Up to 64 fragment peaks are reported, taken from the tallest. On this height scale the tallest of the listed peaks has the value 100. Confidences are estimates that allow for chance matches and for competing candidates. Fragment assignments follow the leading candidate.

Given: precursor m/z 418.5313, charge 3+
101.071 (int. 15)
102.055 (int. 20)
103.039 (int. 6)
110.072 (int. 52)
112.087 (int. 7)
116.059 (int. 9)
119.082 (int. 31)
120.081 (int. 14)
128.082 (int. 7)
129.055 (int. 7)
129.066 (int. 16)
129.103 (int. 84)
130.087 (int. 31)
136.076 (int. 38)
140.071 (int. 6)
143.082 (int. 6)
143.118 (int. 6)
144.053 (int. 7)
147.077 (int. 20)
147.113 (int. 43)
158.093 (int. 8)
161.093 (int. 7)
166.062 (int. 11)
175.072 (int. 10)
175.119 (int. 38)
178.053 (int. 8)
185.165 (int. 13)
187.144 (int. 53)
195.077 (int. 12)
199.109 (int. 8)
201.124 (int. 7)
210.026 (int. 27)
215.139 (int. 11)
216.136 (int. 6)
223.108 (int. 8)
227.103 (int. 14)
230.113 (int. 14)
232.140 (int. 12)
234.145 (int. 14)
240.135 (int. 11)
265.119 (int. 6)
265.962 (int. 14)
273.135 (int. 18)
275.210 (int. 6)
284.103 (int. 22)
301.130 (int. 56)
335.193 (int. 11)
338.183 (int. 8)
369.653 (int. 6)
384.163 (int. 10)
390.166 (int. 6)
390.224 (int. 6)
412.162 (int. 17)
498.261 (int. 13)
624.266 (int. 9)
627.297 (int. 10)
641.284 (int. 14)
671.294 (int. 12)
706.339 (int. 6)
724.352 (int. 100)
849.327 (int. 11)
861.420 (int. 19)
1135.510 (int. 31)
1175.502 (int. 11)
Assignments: y1 147.113, y2 234.145, y3 335.193, y4 498.261, y6 724.352, y7 861.420, b2 230.113, b5 627.297, y1-H2O 129.103, y1-NH3 130.087, y2-H2O 216.136, y6-H2O 706.339, y9-NH3 1135.510, internal PEY 390.166, imm Q 101.071, imm E 102.055, imm H 110.072, imm Y 136.076
Peptide: TQYHPEYTSK
How sure: 99%
Other contenders: nothing close
Mods: none
Chemical formula: C56H80N14O19
Calculated mass: 1252.5724 Da
Precursor error: -0.3 ppm
Explained intensity: 45%
Bonds covered: 8 of 9
Specificity: one end was not made by the enzyme
Stretches of unproven order: T1-Q2

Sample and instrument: Organisms in this study: Chlamydomonas reinhardtii and Saccharomyces cerevisiae. The study asks how the ER membrane protein Ema19 affects the fate of mitochondrial precursor proteins that fail to be imported in yeast. Experimental condition: material: cell lysate; medium: full medium with 2% glucose; extract: GFP-Trap co-immunoprecipitation, on-bead tryptic digest. The protease here was trypsin. Mass spectrometer: Q Exactive HF. Note that fragments of known charge are reported as if singly charged.